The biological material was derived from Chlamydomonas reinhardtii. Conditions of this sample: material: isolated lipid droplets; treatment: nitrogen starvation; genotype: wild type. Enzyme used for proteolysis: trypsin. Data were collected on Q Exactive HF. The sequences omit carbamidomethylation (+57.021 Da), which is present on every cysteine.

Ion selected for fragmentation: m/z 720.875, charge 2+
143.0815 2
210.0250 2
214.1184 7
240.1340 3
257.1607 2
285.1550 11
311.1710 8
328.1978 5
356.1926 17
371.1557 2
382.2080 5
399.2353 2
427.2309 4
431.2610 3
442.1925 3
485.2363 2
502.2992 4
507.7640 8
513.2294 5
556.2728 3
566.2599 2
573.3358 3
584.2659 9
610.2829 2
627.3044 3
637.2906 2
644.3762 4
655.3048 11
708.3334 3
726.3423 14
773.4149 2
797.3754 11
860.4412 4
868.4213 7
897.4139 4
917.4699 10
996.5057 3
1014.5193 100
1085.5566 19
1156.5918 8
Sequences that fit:
1. AAAAAAPGSEAAAAAAAK | 0.99
Calculated mass: 1439.7369 Da | Intensity explained: 80% | Cleavages seen: 12 of 17 | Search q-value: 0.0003 | Taxon: Chlamydomonas reinhardtii | Precursor neutral mass: 1439.735 Da | Order taken from the database: A14-K18
Fragment assignments:
- y12, 1014.5193
- y13, 1085.5566
- b5, 356.1926
- b10, 797.3754
- b4, 285.1550
- y11, 917.4699
- int. AAAP, 311.1710
- y12++, 507.7640
- y14, 1156.5918
- b3, 214.1184
- b11, 868.4213
- a5, 328.1978
- int. PGSEAA, 513.2294
- b6, 427.2309
- y6, 502.2992
- y10, 860.4412
- y8, 644.3762
- y7, 573.3358
- int. AAP, 240.1340
- int. PGSEA, 442.1925
- y12-H2O, 996.5057
- y5, 431.2610
- a4, 257.1607
- int. PGSE, 371.1557
- a6, 399.2353
- b2, 143.0815
- y9, 773.4149